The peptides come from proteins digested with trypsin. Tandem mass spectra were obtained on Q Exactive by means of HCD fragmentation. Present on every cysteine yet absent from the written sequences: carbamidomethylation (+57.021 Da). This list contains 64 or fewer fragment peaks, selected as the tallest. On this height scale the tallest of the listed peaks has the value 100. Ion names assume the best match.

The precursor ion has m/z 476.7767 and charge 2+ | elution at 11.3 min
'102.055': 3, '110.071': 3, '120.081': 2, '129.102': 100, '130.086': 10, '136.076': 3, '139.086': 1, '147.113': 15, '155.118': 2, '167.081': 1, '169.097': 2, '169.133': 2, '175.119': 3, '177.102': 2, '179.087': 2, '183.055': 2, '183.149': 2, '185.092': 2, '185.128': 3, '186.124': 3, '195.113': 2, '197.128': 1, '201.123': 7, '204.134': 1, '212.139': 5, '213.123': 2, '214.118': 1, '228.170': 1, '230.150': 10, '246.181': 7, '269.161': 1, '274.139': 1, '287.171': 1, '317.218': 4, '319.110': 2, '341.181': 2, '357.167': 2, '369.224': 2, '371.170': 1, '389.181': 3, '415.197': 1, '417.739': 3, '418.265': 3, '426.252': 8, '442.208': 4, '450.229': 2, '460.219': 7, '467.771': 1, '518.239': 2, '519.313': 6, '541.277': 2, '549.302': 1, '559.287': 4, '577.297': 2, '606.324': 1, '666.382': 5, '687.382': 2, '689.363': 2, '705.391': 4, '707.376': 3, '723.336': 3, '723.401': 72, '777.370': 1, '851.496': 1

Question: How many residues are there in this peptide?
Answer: Its length is 9 residues.

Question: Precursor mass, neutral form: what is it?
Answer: That works out to 951.539 Da: (m/z − 1.00728) × 2.

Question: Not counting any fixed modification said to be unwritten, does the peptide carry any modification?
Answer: No reportable modification.

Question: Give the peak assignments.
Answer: immonium F 120.081, y1-H2O 129.102, y1-NH3 130.086, y1 147.113, int(KG) 186.124, y4-NH3²⁺ 201.123, b2-H2O 212.139, b2-NH3 213.123, y2-H2O 228.170, b2 230.150, y2 246.181, b3-H2O 269.161, int(TTA) 274.139, b3 287.171, y3 317.218, y8-NH3²⁺ 417.739, y4 418.265, y8²⁺ 426.252, p-H2O²⁺ 467.771, y5 519.313, y6 666.382, b7-H2O 689.363, y7-H2O 705.391, b7 707.376, y7 723.401, y8 851.496

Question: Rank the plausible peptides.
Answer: TKGFTTAVK (99%)